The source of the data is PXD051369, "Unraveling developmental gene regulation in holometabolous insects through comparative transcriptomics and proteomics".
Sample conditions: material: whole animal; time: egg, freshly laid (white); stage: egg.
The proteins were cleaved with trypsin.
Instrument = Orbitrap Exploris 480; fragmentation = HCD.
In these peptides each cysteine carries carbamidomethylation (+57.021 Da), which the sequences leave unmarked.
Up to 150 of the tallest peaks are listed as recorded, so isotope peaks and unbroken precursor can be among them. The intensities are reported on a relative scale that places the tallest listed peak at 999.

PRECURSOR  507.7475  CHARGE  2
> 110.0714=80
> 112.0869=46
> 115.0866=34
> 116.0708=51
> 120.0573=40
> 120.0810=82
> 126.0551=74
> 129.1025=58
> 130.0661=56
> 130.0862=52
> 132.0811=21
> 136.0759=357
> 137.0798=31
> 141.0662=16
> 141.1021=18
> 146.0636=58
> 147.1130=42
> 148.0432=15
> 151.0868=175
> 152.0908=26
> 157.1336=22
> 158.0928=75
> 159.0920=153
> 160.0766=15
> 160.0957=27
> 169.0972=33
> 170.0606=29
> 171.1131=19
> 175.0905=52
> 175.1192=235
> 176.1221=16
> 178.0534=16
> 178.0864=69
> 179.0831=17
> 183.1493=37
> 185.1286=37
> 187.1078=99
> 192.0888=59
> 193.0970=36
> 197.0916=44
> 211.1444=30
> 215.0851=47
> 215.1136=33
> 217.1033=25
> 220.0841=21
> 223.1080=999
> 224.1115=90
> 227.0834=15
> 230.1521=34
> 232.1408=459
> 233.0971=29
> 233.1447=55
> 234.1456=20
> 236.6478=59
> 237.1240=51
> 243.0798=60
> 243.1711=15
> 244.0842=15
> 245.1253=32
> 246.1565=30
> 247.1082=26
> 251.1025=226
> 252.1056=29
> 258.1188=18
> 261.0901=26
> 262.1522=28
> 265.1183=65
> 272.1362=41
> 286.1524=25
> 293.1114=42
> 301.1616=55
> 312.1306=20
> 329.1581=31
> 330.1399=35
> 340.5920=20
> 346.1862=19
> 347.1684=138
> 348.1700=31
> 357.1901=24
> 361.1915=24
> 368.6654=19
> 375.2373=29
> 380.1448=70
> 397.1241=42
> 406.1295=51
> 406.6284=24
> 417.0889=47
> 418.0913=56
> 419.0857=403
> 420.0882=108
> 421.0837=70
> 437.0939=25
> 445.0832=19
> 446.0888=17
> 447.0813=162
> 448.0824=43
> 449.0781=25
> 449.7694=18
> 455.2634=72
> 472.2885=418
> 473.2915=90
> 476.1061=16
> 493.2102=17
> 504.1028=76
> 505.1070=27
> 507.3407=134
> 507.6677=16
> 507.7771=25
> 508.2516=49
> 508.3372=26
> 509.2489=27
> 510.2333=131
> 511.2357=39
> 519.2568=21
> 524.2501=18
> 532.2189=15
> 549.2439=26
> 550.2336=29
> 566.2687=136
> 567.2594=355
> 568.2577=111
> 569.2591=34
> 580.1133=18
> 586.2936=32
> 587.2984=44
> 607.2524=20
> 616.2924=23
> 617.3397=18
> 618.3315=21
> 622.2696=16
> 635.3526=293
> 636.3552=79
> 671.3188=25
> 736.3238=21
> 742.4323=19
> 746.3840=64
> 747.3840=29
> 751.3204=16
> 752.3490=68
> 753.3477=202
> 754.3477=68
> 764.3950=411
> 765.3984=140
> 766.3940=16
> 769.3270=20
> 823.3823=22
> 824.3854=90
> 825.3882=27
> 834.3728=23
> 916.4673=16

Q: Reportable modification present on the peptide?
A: None.

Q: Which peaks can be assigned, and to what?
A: 112.0869 immonium R-NH3 | 136.0759 immonium Y | 137.0798 immonium Y M+1 | 158.0928 y1-NH3 | 175.1192 y1 | 176.1221 y1 M+1 | 183.1493 int(PL-CO) | 211.1444 int(PL) | 223.1080 a2 | 224.1115 a2 M+1 | 236.6478 y4++ | 245.1253 y2-NH3 | 251.1025 b2 | 252.1056 b2 M+1 | 262.1522 y2 | 265.1183 int(YE-CO) | 293.1114 int(YE) | 375.2373 y3 | 380.1448 b3 | 455.2634 y4-NH3 | 472.2885 y4 | 473.2915 y4 M+1 | 617.3397 y5-H2O | 618.3315 y5-NH3 | 635.3526 y5 | 636.3552 y5 M+1 | 746.3840 y6-H2O | 747.3840 y6-H2O M+1 | 753.3477 b6 | 754.3477 b6 M+1 | 764.3950 y6 | 765.3984 y6 M+1

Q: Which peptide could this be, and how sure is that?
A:
1) SYEYPLSR, probability 0.99

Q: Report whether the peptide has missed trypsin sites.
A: No.

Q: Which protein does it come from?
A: Vitellogenin (VG, Q27309), residues 1465 to 1472 (shared; other genes: 1).

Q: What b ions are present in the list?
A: b2, b3 and b6.

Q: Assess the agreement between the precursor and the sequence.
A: From the calculated m/z, 507.7482, an error of -1.3 ppm follows.